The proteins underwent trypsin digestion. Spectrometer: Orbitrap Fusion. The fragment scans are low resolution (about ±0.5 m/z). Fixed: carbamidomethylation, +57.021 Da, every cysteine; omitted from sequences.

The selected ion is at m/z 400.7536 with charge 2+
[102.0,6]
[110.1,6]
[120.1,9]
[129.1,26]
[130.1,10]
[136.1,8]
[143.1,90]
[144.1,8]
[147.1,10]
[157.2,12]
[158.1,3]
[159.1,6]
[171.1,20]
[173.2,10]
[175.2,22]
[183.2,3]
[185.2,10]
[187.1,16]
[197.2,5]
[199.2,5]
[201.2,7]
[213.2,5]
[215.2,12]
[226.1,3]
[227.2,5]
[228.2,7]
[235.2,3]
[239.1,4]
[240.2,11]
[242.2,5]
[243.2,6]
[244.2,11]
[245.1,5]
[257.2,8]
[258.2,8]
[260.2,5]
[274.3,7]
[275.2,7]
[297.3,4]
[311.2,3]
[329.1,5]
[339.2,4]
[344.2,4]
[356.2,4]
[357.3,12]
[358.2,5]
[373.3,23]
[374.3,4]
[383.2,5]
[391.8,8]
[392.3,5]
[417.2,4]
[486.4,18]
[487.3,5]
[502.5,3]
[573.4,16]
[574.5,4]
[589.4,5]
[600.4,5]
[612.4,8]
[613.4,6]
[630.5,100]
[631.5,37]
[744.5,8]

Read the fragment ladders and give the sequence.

The neutral mass calculated from the precursor m/z 400.7536 and charge 2+ is 799.493 Da.

From the C-terminus, the y series, with water plus one proton (19.018) as its origin:
y1 175.2: +156.2 = R
y2 274.3: +99.1 = V
y3 373.3: +99.0 = V
y4 486.4: +113.1 = L/I
y5 573.4: +87.0 = S
y6 630.5: +57.1 = G
Remaining mass between the last y ion and MH+: 170.0 = perhaps A + V, or G + L/I (order unknown)

The b ladder begins at 1.007 (a proton) and is read from the N-terminus:
b2 171.1: +170.1 = perhaps A + V, or G + L/I (order unknown)
b3 228.2: +57.1 = G

From these steps alone: (170.1 Da)GSLVVR. L = Leu or Ile.

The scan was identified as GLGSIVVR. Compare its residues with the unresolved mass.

170.1: GL, 170.106 by calculation
Its calculated mass is 799.492 Da, and the precursor gives 799.493.

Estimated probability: 99%
Ions assigned: [(175.2, "y1 +R"), (274.3, "y2 +V"), (373.3, "y3 +V"), (486.4, "y4 +I"), (573.4, "y5 +S"), (630.5, "y6 +G"), (171.1, "b2 +GL"), (228.2, "b3 +G"), (157.2, "y1-18"), (257.2, "y2-17"), (356.2, "y3-17"), (612.4, "y6-18"), (297.3, "b4-18"), (143.1, "a2"), (374.3, "y3 isotope"), (487.3, "y4 isotope"), (574.5, "y5 isotope"), (631.5, "y6 isotope")]